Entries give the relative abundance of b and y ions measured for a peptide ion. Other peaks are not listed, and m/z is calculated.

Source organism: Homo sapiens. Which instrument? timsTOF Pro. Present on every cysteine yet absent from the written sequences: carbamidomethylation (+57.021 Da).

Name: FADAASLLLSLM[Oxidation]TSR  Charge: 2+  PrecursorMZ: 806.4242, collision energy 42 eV
	219.113 <33> = b2
	262.151 <36> = y2
	334.140 <100> = b3
	363.199 <41> = y3
	405.177 <25> = b4
	476.214 <52> = b5
	510.234 <48> = y4
	563.246 <30> = b6
	623.318 <46> = y5
	676.330 <20> = b7
	710.350 <92> = y6
	789.414 <32> = b8
	823.434 <22> = y7
	936.518 <90> = y8
	1049.602 <62> = y9
	1136.634 <31> = y10
	1207.672 <6> = y11
	1278.709 <20> = y12
	1393.736 <15> = y13

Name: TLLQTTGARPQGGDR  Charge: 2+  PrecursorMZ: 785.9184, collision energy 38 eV
	215.139 <97> = b2
	532.247 <96> = y5
	629.300 <75> = y6
	785.401 <100> = y7
	786.436 <94> = b8
	913.460 <27> = y9
	1243.614 <96> = y12

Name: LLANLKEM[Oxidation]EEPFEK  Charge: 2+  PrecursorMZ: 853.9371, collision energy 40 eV
	276.155 <79> = y2
	298.213 <18> = b3
	412.255 <39> = b4
	423.224 <9> = y3
	520.277 <100> = y4
	525.340 <73> = b5
	649.319 <41> = y5
	653.434 <21> = b6
	778.362 <46> = y6
	782.477 <57> = b7
	925.397 <51> = y7
	929.512 <56> = b8
	1054.440 <33> = y8
	1058.555 <27> = b9
	1182.535 <30> = y9
	1187.598 <52> = b10
	1295.619 <35> = y10